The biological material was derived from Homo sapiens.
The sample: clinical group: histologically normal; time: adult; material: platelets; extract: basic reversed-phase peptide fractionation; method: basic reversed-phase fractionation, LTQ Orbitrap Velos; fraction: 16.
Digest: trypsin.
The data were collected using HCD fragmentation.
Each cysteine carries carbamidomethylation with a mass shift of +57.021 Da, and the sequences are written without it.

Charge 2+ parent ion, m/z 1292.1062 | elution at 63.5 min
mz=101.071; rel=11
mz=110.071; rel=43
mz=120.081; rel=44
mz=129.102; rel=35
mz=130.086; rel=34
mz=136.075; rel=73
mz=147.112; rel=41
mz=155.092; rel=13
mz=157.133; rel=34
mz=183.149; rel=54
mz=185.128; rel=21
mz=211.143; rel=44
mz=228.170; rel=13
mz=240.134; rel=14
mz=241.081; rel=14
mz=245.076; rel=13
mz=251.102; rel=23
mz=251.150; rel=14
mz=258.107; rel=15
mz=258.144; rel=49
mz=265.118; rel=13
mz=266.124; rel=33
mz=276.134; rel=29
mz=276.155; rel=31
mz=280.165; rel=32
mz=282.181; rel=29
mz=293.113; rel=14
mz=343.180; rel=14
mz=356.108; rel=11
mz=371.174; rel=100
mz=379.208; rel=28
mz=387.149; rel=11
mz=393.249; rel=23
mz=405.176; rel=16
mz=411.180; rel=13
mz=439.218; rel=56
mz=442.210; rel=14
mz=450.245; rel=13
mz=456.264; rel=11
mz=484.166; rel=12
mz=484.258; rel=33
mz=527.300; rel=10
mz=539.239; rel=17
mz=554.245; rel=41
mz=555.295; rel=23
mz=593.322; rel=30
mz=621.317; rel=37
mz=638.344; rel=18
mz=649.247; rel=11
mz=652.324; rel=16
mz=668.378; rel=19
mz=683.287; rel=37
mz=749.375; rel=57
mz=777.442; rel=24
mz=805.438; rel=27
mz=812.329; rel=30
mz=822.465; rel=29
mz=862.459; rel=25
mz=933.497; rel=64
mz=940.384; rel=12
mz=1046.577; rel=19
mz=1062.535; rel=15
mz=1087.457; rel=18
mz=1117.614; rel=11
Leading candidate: ALPLCLHQIAESYFQEEDYEK - confident
Formula: C116H171N27O38S
Matched intensity: 82%
Cleavages seen: 16 of 20
Precursor neutral mass: 2582.198 Da
Order not fixed by the main ion series: A1-L2, L4-C5, E11-Y13
Labelled peaks: imm(Q) at 101.071, imm(H) at 110.071, imm(F) at 120.081, y1-18 at 129.102, y1-17 at 130.086, imm(Y) at 136.075, y1 at 147.112, a2 at 157.133, LP-28 internal at 183.149, b2 at 185.128, LP internal at 211.143, ED internal at 245.076, SY internal at 251.102, LH internal at 251.150, QE internal at 258.107, y2-18 at 258.144, YE-28 internal at 265.118, HQ internal at 266.124, FQ internal at 276.134, y2 at 276.155, b3 at 282.181, YE internal at 293.113, PLC internal at 371.174, LHQ internal at 379.208, QEE internal at 387.149, FQE internal at 405.176, CLH internal at 411.180, y3 at 439.218, HQIA internal at 450.245, LPLC internal at 484.258, a5 at 527.300, CLHQ internal at 539.239, y4 at 554.245, b5 at 555.295, PLCLH internal at 621.317, b6 at 668.378, y5 at 683.287, PLCLHQ internal at 749.375, a7 at 777.442, b7 at 805.438, y6 at 812.329, b8 at 933.497, y7 at 940.384, b9 at 1046.577, y8 at 1087.457, b10 at 1117.614